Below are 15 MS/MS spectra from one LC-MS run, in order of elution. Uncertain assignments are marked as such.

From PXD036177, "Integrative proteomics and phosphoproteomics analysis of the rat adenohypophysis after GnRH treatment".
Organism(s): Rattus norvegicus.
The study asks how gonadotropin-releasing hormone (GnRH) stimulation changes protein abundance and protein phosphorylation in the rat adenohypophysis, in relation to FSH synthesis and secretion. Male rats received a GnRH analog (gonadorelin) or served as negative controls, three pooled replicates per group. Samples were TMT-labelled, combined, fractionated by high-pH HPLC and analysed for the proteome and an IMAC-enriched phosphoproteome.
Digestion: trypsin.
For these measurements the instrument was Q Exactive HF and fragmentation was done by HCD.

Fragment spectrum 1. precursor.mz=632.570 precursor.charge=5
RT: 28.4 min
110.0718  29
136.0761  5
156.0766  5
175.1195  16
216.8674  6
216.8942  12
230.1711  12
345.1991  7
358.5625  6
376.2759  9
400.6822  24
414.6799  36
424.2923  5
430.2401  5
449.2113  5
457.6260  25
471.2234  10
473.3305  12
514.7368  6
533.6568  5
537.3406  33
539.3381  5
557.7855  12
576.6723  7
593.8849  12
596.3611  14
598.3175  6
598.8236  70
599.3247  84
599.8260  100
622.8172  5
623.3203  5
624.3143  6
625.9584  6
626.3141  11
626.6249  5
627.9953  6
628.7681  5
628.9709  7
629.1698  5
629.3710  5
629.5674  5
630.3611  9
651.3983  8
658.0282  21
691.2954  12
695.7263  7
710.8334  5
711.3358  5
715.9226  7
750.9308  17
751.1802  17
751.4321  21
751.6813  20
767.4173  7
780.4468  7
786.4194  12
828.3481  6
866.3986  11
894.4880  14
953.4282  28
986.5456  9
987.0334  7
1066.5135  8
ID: (tmt)-K(tmt)EAK(tmt)PEPMEEDLPENK(tmt)K(tmt) picked at isotope +1 (0.99)
Matched intensity: 23%
Peaks accounted for: 230.1711 (tag ion), 358.5625 (y5(3+)), 376.2759 (y1), 424.2923 (y3(2+)), 457.6260 (b6(3+)), 533.6568 (b8(3+)), 537.3406 (y5(2+)), 576.6723 (b9(3+)), 593.8849 (y6(2+)), 628.7681 (p-H2O(5+)), 628.9709 (p-NH3(5+)), 629.1698 (p-NH3(5+) isotope), 629.3710 (p-NH3(5+) 2nd isotope), 629.5674 (p-NH3(5+) 3rd isotope), 651.3983 (y7(2+)), 658.0282 (b11(3+)), 695.7263 (b12(3+)), 715.9226 (y8(2+)), 780.4468 (y9(2+)), 894.4880 (y11(2+)), 986.5456 (b11(2+))

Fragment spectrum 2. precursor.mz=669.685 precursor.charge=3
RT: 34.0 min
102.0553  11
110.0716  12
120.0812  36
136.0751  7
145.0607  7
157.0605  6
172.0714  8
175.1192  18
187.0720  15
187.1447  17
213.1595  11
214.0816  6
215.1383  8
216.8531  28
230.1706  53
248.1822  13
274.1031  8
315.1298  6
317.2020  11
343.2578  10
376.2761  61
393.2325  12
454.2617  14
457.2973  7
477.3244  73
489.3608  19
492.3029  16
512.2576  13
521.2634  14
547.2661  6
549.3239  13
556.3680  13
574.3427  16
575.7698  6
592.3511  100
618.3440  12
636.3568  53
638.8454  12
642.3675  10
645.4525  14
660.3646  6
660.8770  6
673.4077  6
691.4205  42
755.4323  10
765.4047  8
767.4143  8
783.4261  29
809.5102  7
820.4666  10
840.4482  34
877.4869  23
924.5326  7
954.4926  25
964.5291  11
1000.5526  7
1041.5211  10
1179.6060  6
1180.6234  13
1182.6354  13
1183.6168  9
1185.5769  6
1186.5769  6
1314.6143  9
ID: (tmt)-YVGSFGNSSGEVDTK(tmt) picked at isotope +2 (0.99)
Matched intensity: 66%
Peaks accounted for: 102.0553 (Imm-E), 120.0812 (Imm-F), 136.0751 (Imm-Y), 145.0607 (int GS), 172.0714 (int GN), 187.0720 (int GE), 230.1706 (tag ion), 274.1031 (int SGE), 376.2761 (y1), 393.2325 (b1), 477.3244 (y2), 492.3029 (b2), 549.3239 (b3), 574.3427 (y3-H2O), 592.3511 (y3), 618.3440 (b4-H2O), 636.3568 (b4), 673.4077 (y4-H2O), 691.4205 (y4), 755.4323 (a5), 783.4261 (b5), 820.4666 (y5), 840.4482 (b6), 877.4869 (y6), 954.4926 (b7), 1041.5211 (b8), 1185.5769 (b10), 1186.5769 (b10 isotope), 1314.6143 (b11)

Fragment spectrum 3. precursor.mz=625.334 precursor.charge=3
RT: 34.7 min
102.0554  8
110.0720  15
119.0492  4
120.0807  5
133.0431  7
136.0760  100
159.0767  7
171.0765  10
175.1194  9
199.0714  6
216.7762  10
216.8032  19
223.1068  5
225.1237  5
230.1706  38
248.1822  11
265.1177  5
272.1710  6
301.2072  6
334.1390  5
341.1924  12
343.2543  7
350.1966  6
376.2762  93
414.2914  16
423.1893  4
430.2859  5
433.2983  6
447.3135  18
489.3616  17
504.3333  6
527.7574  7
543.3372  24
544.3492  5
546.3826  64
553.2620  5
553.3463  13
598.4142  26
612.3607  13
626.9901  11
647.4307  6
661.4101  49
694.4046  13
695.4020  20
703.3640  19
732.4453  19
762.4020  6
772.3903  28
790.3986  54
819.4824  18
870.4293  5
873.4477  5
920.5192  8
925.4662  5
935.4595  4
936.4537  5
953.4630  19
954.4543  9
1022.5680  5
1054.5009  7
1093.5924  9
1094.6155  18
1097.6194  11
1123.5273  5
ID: (tmt)-AIEC(cam)SYTSADGLK(tmt) picked at isotope +1 (0.99)
Matched intensity: 64%
Peaks accounted for: 102.0554 (Imm-E), 133.0431 (Imm-C(cam)), 136.0760 (Imm-Y), 159.0767 (int SA), 230.1706 (tag ion), 265.1177 (int YT), 301.2072 (b1), 376.2762 (y1), 414.2914 (b2), 423.1893 (int YTSA), 489.3616 (y2), 543.3372 (b3), 546.3826 (y3), 661.4101 (y4), 703.3640 (b4), 732.4453 (y5), 762.4020 (a5), 772.3903 (b5-H2O), 790.3986 (b5), 819.4824 (y6), 920.5192 (y7), 925.4662 (a6), 935.4595 (b6-H2O), 953.4630 (b6), 1054.5009 (b7), 1123.5273 (b8-H2O)

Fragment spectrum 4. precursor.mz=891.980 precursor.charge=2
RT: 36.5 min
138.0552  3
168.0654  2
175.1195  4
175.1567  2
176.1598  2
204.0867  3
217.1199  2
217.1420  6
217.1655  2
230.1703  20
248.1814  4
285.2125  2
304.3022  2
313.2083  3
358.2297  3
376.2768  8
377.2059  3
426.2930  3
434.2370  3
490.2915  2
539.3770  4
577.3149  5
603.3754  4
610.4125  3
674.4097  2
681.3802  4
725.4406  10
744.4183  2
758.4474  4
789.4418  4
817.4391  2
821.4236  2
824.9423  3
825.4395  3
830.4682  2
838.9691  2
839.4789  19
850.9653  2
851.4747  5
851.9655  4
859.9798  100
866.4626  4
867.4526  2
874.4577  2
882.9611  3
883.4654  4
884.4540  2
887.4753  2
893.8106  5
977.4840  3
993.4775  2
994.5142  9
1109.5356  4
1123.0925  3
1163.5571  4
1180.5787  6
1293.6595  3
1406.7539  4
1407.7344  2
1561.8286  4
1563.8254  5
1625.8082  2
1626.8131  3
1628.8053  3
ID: (tmt)-M(ox)LLADQGQSW(diox)K(tmt) (0.90)
Matched intensity: 63%
Peaks accounted for: 230.1703 (tag ion), 376.2768 (y1), 377.2059 (b1), 426.2930 (b2-CH4SO), 490.2915 (b2), 539.3770 (b3-CH4SO), 577.3149 (y2-NH3), 603.3754 (b3), 610.4125 (b4-CH4SO), 674.4097 (b4), 681.3802 (y3), 725.4406 (b5-CH4SO), 789.4418 (b5), 859.9798 (p-CH4SO(2+)), 866.4626 (y5), 882.9611 (p-H2O(2+)), 883.4654 (p-NH3(2+)), 977.4840 (y6-NH3), 994.5142 (y6), 1109.5356 (y7), 1163.5571 (y8-NH3), 1180.5787 (y8), 1293.6595 (y9), 1406.7539 (y10)

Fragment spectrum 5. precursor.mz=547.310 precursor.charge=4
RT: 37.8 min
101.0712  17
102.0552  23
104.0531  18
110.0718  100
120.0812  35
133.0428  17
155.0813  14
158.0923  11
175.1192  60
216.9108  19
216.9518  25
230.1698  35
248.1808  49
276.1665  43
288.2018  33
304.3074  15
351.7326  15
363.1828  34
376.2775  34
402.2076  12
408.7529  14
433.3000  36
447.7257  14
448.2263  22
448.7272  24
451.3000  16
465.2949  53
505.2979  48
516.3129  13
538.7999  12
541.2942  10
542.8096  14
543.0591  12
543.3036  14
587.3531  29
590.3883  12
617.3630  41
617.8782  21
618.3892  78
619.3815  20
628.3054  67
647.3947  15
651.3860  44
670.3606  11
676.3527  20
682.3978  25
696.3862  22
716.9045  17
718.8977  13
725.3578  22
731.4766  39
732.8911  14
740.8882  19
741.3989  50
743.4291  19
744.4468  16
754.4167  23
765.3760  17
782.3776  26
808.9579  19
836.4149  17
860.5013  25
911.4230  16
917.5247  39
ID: (tmt)-K(tmt)N(deam)NIPFQMHTVELR (0.90); or (tmt)-K(tmt)NN(deam)IPFQMHTVELR (0.10)
Matched intensity: 35%
Peaks accounted for, taking the likeliest candidate: 101.0712 (Imm-Q), 102.0552 (Imm-E), 104.0531 (Imm-M), 110.0718 (Imm-H), 120.0812 (Imm-F), 158.0923 (y1-NH3), 175.1192 (y1), 230.1698 (tag ion), 288.2018 (y2), 351.7326 (b2(2+)), 408.7529 (b3(2+)), 465.2949 (b4(2+)), 516.3129 (y4), 542.8096 (p-H2O(4+)), 543.0591 (p-NH3(4+)), 587.3531 (b6(2+)), 617.3630 (y5), 651.3860 (b7(2+)), 716.9045 (b8(2+)), 754.4167 (y6)

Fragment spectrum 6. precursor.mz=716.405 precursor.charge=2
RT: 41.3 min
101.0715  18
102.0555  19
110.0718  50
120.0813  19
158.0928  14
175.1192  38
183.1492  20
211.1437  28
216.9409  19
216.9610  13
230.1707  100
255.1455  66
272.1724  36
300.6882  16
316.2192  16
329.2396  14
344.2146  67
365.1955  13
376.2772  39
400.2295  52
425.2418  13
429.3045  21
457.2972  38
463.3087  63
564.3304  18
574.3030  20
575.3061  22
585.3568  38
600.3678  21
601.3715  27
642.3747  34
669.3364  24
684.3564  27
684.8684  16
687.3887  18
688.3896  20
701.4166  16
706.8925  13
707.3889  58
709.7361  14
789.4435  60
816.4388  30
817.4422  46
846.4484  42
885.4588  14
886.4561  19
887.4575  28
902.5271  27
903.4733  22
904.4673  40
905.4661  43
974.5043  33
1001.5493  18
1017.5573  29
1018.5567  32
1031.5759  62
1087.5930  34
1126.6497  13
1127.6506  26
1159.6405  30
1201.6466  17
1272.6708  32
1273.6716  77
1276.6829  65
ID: (tmt)-NLQGFLEQPR picked at isotope +1 (0.99)
Matched intensity: 46%
Peaks accounted for: 101.0715 (Imm-Q), 102.0555 (Imm-E), 120.0813 (Imm-F), 158.0928 (y1-NH3), 175.1192 (y1), 230.1707 (tag ion), 255.1455 (y2-NH3), 272.1724 (y2), 316.2192 (a1), 344.2146 (b1), 400.2295 (y3), 429.3045 (a2), 457.2972 (b2), 585.3568 (b3), 642.3747 (b4), 706.8925 (p-H2O(2+)), 707.3889 (p-NH3(2+)), 789.4435 (b5), 846.4484 (y7), 902.5271 (b6), 974.5043 (y8), 1031.5759 (b7), 1087.5930 (y9), 1159.6405 (b8)

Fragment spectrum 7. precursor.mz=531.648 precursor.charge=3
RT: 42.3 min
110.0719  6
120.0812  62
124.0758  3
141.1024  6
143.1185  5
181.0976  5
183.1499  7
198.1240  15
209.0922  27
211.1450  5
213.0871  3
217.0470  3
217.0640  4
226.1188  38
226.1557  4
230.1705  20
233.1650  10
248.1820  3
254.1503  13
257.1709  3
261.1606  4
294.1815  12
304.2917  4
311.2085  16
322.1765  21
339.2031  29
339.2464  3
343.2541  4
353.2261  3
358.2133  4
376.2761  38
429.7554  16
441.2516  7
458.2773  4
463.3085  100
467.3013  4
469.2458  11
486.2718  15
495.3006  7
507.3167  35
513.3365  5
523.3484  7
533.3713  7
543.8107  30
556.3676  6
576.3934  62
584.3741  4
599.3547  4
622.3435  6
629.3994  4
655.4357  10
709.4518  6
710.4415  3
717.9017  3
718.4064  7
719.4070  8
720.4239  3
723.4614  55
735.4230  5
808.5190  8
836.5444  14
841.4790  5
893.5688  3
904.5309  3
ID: (tmt)-LFRPDLN(deam)MK(tmt) (0.99)
Matched intensity: 27%
Peaks accounted for: 120.0812 (Imm-F), 230.1705 (tag ion), 343.2541 (b1), 376.2761 (y1), 429.7554 (b5(2+)), 507.3167 (y2), 543.8107 (b7(2+)), 622.3435 (y3), 629.3994 (b3-NH3), 718.4064 (y4-NH3), 735.4230 (y4), 841.4790 (b5-NH3)

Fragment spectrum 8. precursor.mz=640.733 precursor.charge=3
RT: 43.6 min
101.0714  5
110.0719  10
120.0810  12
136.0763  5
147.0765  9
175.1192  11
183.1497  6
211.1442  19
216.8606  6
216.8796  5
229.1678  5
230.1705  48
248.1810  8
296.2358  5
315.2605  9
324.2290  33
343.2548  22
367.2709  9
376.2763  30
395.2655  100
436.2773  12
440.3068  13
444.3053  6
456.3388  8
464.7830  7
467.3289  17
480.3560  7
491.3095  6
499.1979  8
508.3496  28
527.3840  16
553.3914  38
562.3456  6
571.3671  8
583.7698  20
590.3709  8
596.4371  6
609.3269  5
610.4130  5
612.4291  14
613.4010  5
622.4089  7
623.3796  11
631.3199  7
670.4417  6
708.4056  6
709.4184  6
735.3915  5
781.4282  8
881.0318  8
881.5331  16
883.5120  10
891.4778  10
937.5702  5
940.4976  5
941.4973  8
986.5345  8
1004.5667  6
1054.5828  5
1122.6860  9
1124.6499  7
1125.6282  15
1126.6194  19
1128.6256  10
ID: (tmt)-TLQEAVDSLK(tmt)K(tmt) picked at isotope +1 (0.40); or another sequence or form (0.60)
Peaks accounted for: 101.0714 (Imm-Q), 230.1705 (tag ion), 367.2709 (y2(2+)), 376.2763 (y1), 444.3053 (b2), 467.3289 (y4(2+)), 986.5345 (b7)

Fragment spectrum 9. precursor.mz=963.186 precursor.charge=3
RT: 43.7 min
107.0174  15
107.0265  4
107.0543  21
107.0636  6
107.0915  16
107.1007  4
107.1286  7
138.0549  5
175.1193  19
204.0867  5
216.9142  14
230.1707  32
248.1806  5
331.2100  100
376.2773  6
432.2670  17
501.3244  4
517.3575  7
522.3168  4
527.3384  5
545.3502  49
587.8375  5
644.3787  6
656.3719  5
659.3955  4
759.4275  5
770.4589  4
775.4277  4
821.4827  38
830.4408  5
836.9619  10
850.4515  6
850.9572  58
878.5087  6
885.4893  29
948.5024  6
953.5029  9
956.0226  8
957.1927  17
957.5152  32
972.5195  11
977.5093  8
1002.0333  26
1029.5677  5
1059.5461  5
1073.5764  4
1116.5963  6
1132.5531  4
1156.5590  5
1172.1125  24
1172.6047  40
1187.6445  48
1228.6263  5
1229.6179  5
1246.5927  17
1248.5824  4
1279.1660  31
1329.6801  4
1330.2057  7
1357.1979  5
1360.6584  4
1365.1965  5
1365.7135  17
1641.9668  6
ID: (tmt)-TTLPQDC(cam)SNPK(tmt)PIFSSPIN(deam)GVR (0.98)
Matched intensity: 74%
Peaks accounted for: 175.1193 (y1), 230.1707 (tag ion), 331.2100 (y3), 432.2670 (b2), 517.3575 (a3), 527.3384 (b3-H2O), 545.3502 (b3), 656.3719 (y6), 770.4589 (b5), 821.4827 (y13(2+)), 830.4408 (y8), 850.9572 (b11(2+)), 878.5087 (y14(2+)), 885.4893 (b6), 956.0226 (b13(2+)), 957.1927 (p-H2O(3+)), 957.5152 (p-NH3(3+)), 977.5093 (y9), 1002.0333 (y16(2+)), 1029.5677 (b14(2+)), 1059.5461 (y17(2+)), 1073.5764 (y10-NH3), 1116.5963 (b16(2+)), 1132.5531 (b8), 1172.1125 (y19(2+)), 1172.6047 (y19(2+) isotope), 1187.6445 (y11), 1228.6263 (y20(2+)), 1246.5927 (b9), 1279.1660 (b19(2+)), 1357.1979 (b21(2+)), 1641.9668 (y13)

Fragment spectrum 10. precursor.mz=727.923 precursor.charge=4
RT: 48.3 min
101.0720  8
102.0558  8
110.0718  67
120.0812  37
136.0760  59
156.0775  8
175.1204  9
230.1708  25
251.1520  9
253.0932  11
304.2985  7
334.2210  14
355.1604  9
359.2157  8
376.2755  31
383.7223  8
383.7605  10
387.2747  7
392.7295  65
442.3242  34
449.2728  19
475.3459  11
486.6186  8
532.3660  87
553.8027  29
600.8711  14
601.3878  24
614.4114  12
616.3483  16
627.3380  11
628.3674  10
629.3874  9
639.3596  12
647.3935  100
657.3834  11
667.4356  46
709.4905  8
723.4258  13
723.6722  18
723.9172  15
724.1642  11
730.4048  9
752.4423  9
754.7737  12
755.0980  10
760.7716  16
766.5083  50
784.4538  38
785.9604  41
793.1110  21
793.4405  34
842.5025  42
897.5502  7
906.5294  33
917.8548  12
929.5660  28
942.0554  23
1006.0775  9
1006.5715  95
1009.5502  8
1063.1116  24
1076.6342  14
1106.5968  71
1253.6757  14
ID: (tmt)-EIEELK(tmt)QELIQAEIHN(deam)GVK(tmt) (0.99)
Matched intensity: 59%
Peaks accounted for: 101.0720 (Imm-Q), 102.0558 (Imm-E), 110.0718 (Imm-H), 230.1708 (tag ion), 251.1520 (int IH), 253.0932 (int HN(deam)), 359.2157 (b1), 376.2755 (y1), 392.7295 (y5(2+)), 449.2728 (y6(2+)), 475.3459 (y2), 532.3660 (y3), 600.8711 (b6(2+)), 629.3874 (y4-H2O), 647.3935 (y4), 723.4258 (p-H2O(4+)), 723.6722 (p-NH3(4+)), 723.9172 (p-NH3(4+) isotope), 724.1642 (p-NH3(4+) 2nd isotope), 754.7737 (b15(3+)), 784.4538 (y5), 785.9604 (b9(2+)), 793.1110 (b16(3+)), 793.4405 (b16(3+) isotope), 842.5025 (b10(2+)), 897.5502 (y6), 906.5294 (b11(2+)), 942.0554 (b12(2+)), 1006.5715 (b13(2+)), 1009.5502 (y7-NH3), 1063.1116 (b14(2+))

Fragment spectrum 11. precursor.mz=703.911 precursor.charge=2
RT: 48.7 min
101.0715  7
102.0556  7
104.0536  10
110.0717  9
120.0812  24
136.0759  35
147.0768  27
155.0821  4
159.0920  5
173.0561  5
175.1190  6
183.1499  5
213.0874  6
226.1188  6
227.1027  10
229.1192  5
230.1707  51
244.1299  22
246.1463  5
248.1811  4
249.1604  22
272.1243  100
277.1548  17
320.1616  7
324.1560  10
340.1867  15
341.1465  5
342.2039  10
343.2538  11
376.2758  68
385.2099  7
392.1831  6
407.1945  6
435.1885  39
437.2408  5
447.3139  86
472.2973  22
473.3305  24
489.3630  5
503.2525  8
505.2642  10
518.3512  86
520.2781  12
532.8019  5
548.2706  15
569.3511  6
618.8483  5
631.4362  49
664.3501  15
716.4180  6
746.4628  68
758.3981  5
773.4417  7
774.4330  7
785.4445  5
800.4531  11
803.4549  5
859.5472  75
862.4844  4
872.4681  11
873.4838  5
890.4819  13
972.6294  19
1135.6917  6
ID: DGVYILDLAAK(tmt) (0.99)
Matched intensity: 69%
Peaks accounted for: 136.0759 (Imm-Y), 173.0561 (b2), 229.1192 (int LD), 230.1707 (tag ion), 244.1299 (a3), 249.1604 (int YI-CO), 272.1243 (b3), 277.1548 (int YI), 320.1616 (int GVY), 342.2039 (int ILD), 376.2758 (y1), 407.1945 (a4), 435.1885 (b4), 447.3139 (y2), 505.2642 (int YILD), 518.3512 (y3), 520.2781 (a5), 548.2706 (b5), 631.4362 (y4), 746.4628 (y5), 859.5472 (y6), 972.6294 (y7), 1135.6917 (y8)

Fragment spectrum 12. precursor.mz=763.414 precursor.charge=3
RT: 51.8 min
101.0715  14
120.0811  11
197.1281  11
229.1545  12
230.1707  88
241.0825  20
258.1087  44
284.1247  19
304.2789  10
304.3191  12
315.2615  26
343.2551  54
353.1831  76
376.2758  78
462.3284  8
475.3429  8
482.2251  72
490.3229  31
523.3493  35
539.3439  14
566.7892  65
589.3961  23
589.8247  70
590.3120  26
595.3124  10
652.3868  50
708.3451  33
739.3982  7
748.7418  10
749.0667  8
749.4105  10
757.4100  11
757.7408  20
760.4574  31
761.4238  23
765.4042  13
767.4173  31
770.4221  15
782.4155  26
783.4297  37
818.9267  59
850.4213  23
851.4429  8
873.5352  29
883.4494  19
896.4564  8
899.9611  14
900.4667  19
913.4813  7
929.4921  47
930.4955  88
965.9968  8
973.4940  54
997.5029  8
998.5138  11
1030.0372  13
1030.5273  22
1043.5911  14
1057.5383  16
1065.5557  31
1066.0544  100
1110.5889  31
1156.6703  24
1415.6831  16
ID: (tmt)-LFVGNLPADITEDEFK(tmt) and a sodium ion in place of a proton (+21.982 Da), position not fixed by the fragments (0.90)
Peaks accounted for: 120.0811 (Imm-F), 230.1707 (tag ion), 315.2615 (a1), 343.2551 (b1), 376.2758 (y1), 462.3284 (a2), 490.3229 (b2), 523.3493 (y2), 589.3961 (b3), 652.3868 (y3), 708.3451 (y10(2+)), 749.4105 (y4-H2O), 757.4100 (p-H2O(3+)), 757.7408 (p-NH3(3+)), 760.4574 (b5), 767.4173 (y4), 850.4213 (y13(2+)), 873.5352 (b6), 896.4564 (y5), 899.9611 (y14(2+)), 900.4667 (y14(2+) isotope), 973.4940 (y15(2+)), 997.5029 (y6), 998.5138 (y6 isotope), 1110.5889 (y7), 1415.6831 (y10)

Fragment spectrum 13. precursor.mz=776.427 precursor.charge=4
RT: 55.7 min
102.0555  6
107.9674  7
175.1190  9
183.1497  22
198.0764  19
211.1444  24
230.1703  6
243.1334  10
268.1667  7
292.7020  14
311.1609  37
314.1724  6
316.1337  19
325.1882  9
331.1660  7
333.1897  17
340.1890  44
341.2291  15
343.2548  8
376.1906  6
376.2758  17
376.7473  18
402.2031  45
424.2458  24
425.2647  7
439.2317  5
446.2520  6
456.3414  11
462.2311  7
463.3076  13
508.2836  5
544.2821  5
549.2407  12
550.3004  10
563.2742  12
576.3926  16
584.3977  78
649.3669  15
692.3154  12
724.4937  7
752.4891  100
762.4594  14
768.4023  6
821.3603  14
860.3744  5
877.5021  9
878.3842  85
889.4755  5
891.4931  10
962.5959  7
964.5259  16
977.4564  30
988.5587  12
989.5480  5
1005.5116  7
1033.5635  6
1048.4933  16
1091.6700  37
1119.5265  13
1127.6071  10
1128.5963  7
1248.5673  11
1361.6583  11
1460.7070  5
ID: (tmt)-LLQPAPLEPLGGPGAVLEAAVGEETEGTR picked at isotope +2 (0.99)
Matched intensity: 59%
Peaks accounted for: 102.0555 (Imm-E), 175.1190 (y1), 183.1497 (int PL-CO), 211.1444 (int PL), 230.1703 (tag ion), 243.1334 (int LE), 268.1667 (int PLG), 314.1724 (int LEA), 325.1882 (int PLGG), 333.1897 (y3), 340.1890 (int PLE), 343.2548 (b1), 456.3414 (b2), 462.2311 (y4), 563.2742 (y5), 584.3977 (b3), 692.3154 (y6), 724.4937 (a5), 752.4891 (b5), 821.3603 (y7), 860.3744 (y8-H2O), 878.3842 (y8), 977.4564 (y9), 1005.5116 (y21(2+)), 1048.4933 (y10), 1091.6700 (b8), 1119.5265 (y11), 1248.5673 (y12), 1361.6583 (y13), 1460.7070 (y14)

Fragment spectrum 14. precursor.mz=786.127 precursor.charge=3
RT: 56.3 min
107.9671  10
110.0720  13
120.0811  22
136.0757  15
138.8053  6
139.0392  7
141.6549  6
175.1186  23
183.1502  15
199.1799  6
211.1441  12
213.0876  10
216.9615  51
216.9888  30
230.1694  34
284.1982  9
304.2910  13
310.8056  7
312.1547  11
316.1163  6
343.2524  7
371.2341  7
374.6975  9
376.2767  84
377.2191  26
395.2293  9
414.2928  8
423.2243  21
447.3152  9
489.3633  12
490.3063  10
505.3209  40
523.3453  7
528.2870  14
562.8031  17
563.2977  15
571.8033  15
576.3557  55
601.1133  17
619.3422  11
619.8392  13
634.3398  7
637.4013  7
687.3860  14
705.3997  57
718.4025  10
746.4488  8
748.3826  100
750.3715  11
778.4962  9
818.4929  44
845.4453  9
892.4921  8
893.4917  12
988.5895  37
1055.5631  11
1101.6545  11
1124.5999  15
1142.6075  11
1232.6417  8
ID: (tmt)-PSGYNPPISILGILEAEK(tmt) (0.99)
Matched intensity: 53%
Peaks accounted for: 136.0757 (Imm-Y), 183.1502 (int PI-CO), 211.1441 (int PI), 230.1694 (tag ion), 284.1982 (int ILG), 376.2767 (y1), 395.2293 (int PPIS), 505.3209 (y2), 576.3557 (y3), 634.3398 (b4), 687.3860 (y4-H2O), 705.3997 (y4), 748.3826 (b5), 818.4929 (y5), 845.4453 (b6), 988.5895 (y7), 1055.5631 (b8), 1124.5999 (b9-H2O), 1142.6075 (b9)

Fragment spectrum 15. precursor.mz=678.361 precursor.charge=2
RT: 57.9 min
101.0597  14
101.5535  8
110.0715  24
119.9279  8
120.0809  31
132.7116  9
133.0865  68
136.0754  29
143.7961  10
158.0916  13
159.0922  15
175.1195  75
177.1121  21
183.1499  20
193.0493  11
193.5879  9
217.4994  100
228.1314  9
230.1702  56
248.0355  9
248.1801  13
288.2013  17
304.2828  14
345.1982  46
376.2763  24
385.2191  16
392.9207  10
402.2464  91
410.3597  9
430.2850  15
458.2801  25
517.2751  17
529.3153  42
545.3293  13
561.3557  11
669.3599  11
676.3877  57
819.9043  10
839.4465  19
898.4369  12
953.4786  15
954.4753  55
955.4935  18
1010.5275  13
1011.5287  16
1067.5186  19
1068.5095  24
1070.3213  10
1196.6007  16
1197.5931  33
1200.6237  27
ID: (tmt)-DLAFYN(deam)NIR (0.99)
Matched intensity: 53%
Peaks accounted for: 120.0809 (Imm-F), 136.0754 (Imm-Y), 158.0916 (y1-NH3), 175.1195 (y1), 230.1702 (tag ion), 288.2013 (y2), 345.1982 (b1), 385.2191 (y3-NH3), 402.2464 (y3), 430.2850 (a2), 458.2801 (b2), 517.2751 (y4), 529.3153 (b3), 669.3599 (p-H2O(2+)), 676.3877 (b4), 839.4465 (b5), 898.4369 (y7), 954.4753 (b6), 1011.5287 (y8), 1068.5095 (b7)